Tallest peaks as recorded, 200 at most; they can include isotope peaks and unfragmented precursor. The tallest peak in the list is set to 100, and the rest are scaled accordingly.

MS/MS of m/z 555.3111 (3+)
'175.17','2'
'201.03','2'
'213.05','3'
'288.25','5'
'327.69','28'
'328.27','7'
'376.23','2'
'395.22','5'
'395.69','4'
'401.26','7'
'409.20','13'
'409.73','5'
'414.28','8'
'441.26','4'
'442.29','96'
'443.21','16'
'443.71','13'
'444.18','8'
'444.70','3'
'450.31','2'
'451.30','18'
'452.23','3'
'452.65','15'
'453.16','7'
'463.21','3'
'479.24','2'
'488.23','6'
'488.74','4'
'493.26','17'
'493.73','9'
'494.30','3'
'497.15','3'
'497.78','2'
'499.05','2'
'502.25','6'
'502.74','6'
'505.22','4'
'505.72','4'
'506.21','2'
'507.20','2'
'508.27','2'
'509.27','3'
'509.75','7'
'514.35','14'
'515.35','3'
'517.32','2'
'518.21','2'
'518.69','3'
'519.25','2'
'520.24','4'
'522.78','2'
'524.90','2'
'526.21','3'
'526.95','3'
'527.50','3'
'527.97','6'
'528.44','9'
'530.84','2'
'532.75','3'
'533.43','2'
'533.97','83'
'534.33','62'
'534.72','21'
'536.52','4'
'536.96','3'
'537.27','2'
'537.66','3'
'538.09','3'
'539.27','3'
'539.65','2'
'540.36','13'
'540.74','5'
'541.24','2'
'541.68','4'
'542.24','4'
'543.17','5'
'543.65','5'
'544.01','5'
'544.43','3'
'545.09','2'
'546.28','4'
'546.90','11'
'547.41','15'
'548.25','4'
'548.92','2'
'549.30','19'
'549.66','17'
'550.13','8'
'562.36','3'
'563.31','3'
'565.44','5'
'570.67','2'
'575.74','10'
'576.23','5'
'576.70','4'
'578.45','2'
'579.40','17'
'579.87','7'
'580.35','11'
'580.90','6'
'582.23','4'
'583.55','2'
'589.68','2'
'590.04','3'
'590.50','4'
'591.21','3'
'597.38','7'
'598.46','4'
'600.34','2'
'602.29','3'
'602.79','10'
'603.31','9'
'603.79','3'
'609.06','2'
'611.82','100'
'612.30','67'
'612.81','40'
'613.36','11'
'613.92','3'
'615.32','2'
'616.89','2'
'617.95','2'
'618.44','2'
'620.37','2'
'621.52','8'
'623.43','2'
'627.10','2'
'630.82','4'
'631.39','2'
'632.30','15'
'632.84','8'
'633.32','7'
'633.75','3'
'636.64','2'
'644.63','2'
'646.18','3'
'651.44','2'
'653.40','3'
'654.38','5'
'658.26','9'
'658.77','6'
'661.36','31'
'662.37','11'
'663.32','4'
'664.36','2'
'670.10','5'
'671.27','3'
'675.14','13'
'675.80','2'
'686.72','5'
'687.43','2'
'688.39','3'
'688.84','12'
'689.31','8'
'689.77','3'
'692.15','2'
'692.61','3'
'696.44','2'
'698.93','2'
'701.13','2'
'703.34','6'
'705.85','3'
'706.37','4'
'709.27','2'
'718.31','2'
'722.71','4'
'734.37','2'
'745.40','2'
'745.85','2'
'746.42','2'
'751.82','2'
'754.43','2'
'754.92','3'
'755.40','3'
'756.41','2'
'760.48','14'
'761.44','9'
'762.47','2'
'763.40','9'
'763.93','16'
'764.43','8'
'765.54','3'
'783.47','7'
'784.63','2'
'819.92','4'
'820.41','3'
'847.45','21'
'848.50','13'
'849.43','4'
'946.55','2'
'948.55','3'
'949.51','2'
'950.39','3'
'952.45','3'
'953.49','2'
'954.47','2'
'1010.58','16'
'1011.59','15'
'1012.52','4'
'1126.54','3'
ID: [TMTpro]-HPDYSVM[Oxidation]LLLR
Confidence in the match: almost certain, 99%
Mods: a TMTpro tag on the N-terminus and oxidation on M7
Precursor mass error: +1.6 ppm
Explained intensity: 34%
Cleavages seen: 8 of 10
Residues the ladder does not order: P2-D3, L10-R11
Ions assigned: 288.25 [y(2)]; 327.69 [b(3)²⁺]; 401.26 [y(3)]; 409.20 [b(4)²⁺]; 414.28 [a(1)]; 442.29 [b(1)]; 443.21 [b(1) 13C]; 443.71 [b(5)-H2O²⁺]; 452.65 [b(5)²⁺]; 493.26 [b(6)-H2O²⁺]; 514.35 [y(4)]; 515.35 [y(4) 13C]; 549.30 [prec-H2O³⁺]; 575.74 [b(7)²⁺]; 602.79 [y(10)-H2O²⁺]; 611.82 [y(10)²⁺]; 632.30 [b(8)²⁺]; 654.38 [b(3)]; 661.36 [y(5)]; 662.37 [y(5) 13C]; 688.84 [b(9)²⁺]; 760.48 [y(6)]; 761.44 [y(6) 13C]; 847.45 [y(7)]; 848.50 [y(7) 13C]; 1010.58 [y(8)]

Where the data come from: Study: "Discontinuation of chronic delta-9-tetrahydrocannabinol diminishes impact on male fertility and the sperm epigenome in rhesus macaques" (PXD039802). The sample derives from Macaca mulatta. The sample: run type: fraction series; material: seminal fluid; mixed conditions: pre-THC, moderate THC, heavy THC and post-discontinuation samples plus pooled reference. Digest: trypsin. Run on Orbitrap Fusion. Fragment masses are of low resolution, good to about 0.5 m/z.